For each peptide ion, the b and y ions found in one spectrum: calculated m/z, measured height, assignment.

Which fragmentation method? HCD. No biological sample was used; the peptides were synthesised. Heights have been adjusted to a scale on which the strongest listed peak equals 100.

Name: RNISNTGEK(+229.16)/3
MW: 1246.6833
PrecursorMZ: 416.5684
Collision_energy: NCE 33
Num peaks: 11
188.642 4 y1++
271.151 11 b2
376.276 100 y1
384.235 21 b3
471.267 21 b4
505.318 40 y2
562.340 44 y3
585.310 40 b5
663.387 6 y4
686.358 5 b6
743.379 4 b7

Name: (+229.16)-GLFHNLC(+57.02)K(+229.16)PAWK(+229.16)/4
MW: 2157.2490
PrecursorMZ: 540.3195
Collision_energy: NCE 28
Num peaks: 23
287.192 2 b1
342.705 55 b4++
365.726 14 y4++
376.276 27 y1
399.727 100 b5++
400.276 19 b2
456.269 22 b6++
476.944 34 b8+++
492.292 2 y8+++
509.295 3 b9+++
532.974 8 b10+++
537.978 6 y9+++
544.355 37 y5++
547.344 92 b3
562.355 29 y2
624.370 81 y6++
633.392 12 y3
680.912 59 y7++
684.403 16 b4
714.913 12 b8++
730.445 73 y4
737.934 67 y8++
798.446 4 b5

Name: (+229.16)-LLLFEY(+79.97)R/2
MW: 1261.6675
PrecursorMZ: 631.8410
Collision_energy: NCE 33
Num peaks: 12
175.119 32 y1
343.254 47 b1
418.149 100 y2
456.338 39 b2
547.191 6 y3
569.422 40 b3
694.260 23 y4
716.491 27 b4
807.344 25 y5
845.533 70 b5
920.428 38 y6
1088.563 15 b6

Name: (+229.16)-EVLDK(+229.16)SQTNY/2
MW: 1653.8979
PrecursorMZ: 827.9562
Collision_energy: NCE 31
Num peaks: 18
296.124 3 y2
359.213 57 b1
397.172 2 y3
458.281 38 b2
522.329 24 b5++
565.845 21 b6++
571.365 22 b3
629.874 64 b7++
680.398 50 b8++
686.392 100 b4
737.419 97 b9++
969.520 62 y6
1043.650 5 b5
1084.547 21 y7
1130.682 3 b6
1197.631 22 y8
1258.741 5 b7
1296.700 24 y9

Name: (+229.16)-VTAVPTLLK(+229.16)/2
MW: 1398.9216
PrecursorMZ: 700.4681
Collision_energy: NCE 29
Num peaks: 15
329.239 24 b1
376.276 16 y1
400.776 1 y5++
430.286 8 b2
489.360 5 y2
501.323 23 b3
600.392 84 b4
703.492 3 y4
798.492 2 b6
800.544 100 y5
899.613 11 y6
911.576 5 b7
970.650 8 y7
1024.660 6 b8
1071.698 26 y8

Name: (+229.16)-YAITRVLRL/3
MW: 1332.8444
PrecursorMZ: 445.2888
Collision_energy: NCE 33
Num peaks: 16
132.102 6 y1
250.681 2 y4++
288.203 10 y2
328.732 2 y5++
379.256 5 y6++
393.234 23 b1
401.287 20 y3
417.755 29 b5++
435.798 2 y7++
464.271 100 b2
467.290 12 b6++
471.316 11 y8++
500.355 37 y4
523.832 26 b7++
577.355 43 b3
678.402 7 b4

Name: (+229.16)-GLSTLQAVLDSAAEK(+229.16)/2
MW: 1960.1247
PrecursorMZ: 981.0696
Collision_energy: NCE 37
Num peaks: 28
287.192 29 b1
376.276 80 y1
400.276 43 b2
487.308 43 b3
505.318 39 y2
576.355 40 y3
588.355 65 b4
647.393 22 y4
701.440 55 b5
734.425 100 y5
829.498 83 b6
849.452 42 y6
900.535 78 b7
962.536 54 y7
999.604 56 b8
1061.604 32 y8
1112.688 20 b9
1132.641 37 y9
1227.715 44 b10
1260.700 21 y10
1314.747 10 b11
1373.784 12 y11
1385.784 8 b12
1456.821 8 b13
1474.831 7 y12
1561.864 10 y13
1585.864 8 b14
1674.948 2 y14